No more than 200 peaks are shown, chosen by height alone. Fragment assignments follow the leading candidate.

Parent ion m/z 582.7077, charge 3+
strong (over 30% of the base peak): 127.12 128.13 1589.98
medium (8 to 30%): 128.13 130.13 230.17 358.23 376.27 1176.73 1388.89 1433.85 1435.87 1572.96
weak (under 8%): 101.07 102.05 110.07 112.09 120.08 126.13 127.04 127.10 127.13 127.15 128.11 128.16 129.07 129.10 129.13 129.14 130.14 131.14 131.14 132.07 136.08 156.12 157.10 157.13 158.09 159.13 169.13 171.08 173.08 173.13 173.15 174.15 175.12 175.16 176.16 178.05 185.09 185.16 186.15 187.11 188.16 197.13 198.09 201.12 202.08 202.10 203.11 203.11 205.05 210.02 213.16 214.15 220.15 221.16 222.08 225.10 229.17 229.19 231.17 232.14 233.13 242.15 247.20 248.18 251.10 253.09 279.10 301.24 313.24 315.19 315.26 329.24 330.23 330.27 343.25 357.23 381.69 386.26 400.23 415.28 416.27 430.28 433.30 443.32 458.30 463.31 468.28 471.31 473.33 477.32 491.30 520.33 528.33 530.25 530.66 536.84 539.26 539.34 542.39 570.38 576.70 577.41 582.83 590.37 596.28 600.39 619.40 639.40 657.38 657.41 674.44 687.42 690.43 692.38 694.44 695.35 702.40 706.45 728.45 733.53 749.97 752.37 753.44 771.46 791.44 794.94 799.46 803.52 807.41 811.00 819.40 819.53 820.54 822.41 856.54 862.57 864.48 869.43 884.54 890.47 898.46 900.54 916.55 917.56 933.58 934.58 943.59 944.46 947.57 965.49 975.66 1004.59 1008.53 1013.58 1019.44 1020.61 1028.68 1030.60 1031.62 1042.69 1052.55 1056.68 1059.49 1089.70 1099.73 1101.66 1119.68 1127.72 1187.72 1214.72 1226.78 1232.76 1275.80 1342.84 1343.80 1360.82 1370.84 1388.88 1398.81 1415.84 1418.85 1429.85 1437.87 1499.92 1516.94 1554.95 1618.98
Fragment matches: immonium Q at 101.07; immonium E at 102.05; tag reporter at 126.13; tag reporter at 127.12; tag reporter at 127.13; tag reporter at 128.13; tag reporter at 128.13; tag reporter at 129.13; tag reporter at 129.14; tag reporter at 130.13; tag reporter at 130.14; tag reporter at 131.14; tag reporter at 131.14; intact tag at 230.17; intact tag 13C at 231.17; a1+ at 330.23; b1+ at 358.23; y1+ at 376.27; a2+ at 443.32; b2+ at 471.31; y5-NH3++ at 536.84; a3+ at 542.39; b3+ at 570.38; parent-H2O+++ at 576.70; int. LEK[TMT6plex] at 600.39; b4-H2O+ at 639.40; b4+ at 657.41; y2+ at 733.53; b5-H2O+ at 753.44; b5+ at 771.46; a6+ at 856.54; y3+ at 862.57; b6+ at 884.54; y4+ at 975.66; b7+ at 1013.58; y5+ at 1089.70; y6+ at 1176.73; y7+ at 1275.80; a8+ at 1342.84; b8+ at 1370.84; y8+ at 1388.89
Peptide matches:
1. [TMT6plex]-QLVSNLEK[TMT6plex]K[TMT6plex] (confidence 99%)
Mods: a TMT 6/10/11-plex tag on the N-terminus, a TMT 6/10/11-plex tag on K8 and a TMT 6/10/11-plex tag on K9; Mass error: -0.4 ppm; Bond coverage: 8 of 8; Protein: Myosin-11 (MYH11, P35749); Order not fixed by the main ion series: none

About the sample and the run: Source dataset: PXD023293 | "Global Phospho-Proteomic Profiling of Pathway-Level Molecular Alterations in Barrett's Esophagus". In terms of species, the sample is from Homo sapiens. Sample details: material: esophageal biopsy; multiplexed: Barrett's esophagus, paired adjacent normal and non-Barrett's control biopsies. For digestion, trypsin was used. The instrument was Q Exactive HF-X. Fragment peaks have been charge-reduced to 1+ wherever their charge could be determined.